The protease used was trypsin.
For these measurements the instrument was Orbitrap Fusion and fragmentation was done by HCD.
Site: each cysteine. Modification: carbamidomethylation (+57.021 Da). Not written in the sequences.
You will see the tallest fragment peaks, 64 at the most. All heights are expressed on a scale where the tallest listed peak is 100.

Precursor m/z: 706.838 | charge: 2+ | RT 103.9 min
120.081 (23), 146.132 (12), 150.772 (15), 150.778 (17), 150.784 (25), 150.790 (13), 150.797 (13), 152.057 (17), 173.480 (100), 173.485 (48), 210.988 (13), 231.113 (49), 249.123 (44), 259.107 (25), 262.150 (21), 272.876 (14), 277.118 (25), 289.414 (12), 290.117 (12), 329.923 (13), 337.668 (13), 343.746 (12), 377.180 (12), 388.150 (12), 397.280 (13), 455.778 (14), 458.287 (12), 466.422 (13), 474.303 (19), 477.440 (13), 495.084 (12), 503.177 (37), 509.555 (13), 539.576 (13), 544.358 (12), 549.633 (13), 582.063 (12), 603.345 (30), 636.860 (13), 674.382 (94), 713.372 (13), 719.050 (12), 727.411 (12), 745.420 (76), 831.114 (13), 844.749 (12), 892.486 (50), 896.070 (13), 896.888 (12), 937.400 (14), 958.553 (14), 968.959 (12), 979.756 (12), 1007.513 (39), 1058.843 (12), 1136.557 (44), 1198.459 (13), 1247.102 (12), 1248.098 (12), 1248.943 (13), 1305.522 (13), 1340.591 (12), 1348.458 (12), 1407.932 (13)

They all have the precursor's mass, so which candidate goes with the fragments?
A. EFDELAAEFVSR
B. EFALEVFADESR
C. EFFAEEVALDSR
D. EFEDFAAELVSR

The answer is D, EFEDFAAELVSR. A count of matched b and y ions gives 4 for A, 3 for B, 4 for C and 9 for D.

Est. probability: 99%
Labelled peaks: 120.081 [imm. F], 249.123 [a2], 259.107 [b2-H2O], 262.150 [y2], 277.118 [b2], 388.150 [b3-H2O], 474.303 [y4], 503.177 [b4-H2O], 603.345 [y5], 674.382 [y6], 727.411 [y7-H2O], 745.420 [y7], 892.486 [y8], 1007.513 [y9], 1136.557 [y10]